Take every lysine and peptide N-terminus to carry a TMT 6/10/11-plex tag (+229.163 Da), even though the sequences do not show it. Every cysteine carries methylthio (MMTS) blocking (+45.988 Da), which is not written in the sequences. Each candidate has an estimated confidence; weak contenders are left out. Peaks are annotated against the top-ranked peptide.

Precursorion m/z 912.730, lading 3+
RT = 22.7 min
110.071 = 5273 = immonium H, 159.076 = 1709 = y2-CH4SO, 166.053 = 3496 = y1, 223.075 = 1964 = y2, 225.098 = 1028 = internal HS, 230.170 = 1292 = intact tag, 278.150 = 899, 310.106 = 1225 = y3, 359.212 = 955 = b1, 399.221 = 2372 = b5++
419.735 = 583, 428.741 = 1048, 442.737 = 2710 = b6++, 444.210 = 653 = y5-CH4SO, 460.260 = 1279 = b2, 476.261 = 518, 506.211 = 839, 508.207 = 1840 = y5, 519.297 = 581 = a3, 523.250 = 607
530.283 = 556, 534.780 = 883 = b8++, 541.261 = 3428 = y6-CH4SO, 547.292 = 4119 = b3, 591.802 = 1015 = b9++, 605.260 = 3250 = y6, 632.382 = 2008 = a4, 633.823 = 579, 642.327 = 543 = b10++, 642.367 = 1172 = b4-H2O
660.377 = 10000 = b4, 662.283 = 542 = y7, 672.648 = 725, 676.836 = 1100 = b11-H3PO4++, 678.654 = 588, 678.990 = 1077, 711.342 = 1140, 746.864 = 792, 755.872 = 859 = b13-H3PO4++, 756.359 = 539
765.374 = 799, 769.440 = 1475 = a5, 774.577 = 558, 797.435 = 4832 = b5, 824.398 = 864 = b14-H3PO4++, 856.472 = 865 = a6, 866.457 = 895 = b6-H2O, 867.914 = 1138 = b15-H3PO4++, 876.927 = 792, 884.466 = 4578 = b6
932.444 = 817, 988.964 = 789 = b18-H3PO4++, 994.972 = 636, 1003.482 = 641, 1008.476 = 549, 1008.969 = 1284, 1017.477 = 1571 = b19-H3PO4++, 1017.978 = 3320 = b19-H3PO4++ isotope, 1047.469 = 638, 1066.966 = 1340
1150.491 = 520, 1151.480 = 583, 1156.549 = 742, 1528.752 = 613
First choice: ETSLHSPSNTS(ph)ASHSQGGGPPTSGM(ox)
Probability: 0.80
Runners-up: ETSLHSPSNTSAS(ph)HSQGGGPPTSGM(ox) [0.10]; ETSLHSPSNT(ph)SASHSQGGGPPTSGM(ox) [0.05]
Source protein: Synaptophysin-like protein 1 (Sypl1, O09117); Taxon: Mus musculus; Neutral mass: 2735.168 Da

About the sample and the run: Sample source (organism): Mus musculus. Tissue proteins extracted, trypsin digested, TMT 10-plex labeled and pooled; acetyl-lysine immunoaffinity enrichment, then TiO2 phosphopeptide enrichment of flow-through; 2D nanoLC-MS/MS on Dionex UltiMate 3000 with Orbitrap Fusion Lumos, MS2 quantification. Sample conditions: strain: C57BL/6J; material: quadriceps muscle; extract: TiO2 phosphopeptide enrichment (acetyl-lysine flow-through); sex: female; mixed groups: young, aged, aged + Corylin, pooled reference. Digested with trypsin. Run on Orbitrap Fusion Lumos.